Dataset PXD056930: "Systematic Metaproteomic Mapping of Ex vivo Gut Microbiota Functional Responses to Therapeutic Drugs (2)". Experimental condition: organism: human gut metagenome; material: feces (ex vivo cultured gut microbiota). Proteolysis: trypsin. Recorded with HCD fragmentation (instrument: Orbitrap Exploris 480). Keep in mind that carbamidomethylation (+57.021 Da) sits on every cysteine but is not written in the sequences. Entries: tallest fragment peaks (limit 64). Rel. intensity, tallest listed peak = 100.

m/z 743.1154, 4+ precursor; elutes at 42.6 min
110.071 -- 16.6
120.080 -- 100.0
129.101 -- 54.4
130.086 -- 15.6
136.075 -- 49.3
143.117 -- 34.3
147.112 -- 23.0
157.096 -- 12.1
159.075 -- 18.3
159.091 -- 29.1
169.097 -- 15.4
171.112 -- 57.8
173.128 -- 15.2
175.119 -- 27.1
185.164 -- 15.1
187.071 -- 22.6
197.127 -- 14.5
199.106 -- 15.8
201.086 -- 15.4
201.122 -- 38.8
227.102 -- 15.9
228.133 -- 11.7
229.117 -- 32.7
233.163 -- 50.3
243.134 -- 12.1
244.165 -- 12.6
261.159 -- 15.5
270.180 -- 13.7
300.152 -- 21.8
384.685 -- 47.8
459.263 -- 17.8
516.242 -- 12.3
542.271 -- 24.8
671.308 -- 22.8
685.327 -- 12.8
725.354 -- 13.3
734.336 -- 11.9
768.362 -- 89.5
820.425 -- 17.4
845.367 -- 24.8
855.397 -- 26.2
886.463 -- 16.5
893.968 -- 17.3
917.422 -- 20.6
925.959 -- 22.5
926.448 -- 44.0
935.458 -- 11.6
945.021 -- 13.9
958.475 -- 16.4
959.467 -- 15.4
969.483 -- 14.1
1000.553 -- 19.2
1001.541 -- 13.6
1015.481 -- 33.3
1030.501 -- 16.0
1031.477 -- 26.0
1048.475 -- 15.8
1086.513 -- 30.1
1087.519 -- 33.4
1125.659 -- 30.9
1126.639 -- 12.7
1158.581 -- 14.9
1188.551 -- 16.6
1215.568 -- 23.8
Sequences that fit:
1) EAWDKLTDAQKELVTGEEASPEYFGR, probability 0.90
Modified residues: none
Molecular formula: C131H197N33O46
Calculated mass: 2968.4090 Da
Bond coverage: 8 of 25
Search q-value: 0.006
Order not fixed by the main ion series: E1-A2, W3-A9, Q10-E18, Y23-G25
Peak labels: 175.119: y1 | 542.271: y4 | 671.308: y5 | 768.362: y6 | 384.685: y6^2 | 855.397: y7 | 926.448: y8 | 201.086: b2 | 1030.501: b9 | 725.354: b6-H2O | 120.080: F immonium | 136.075: Y immonium | 159.091: W immonium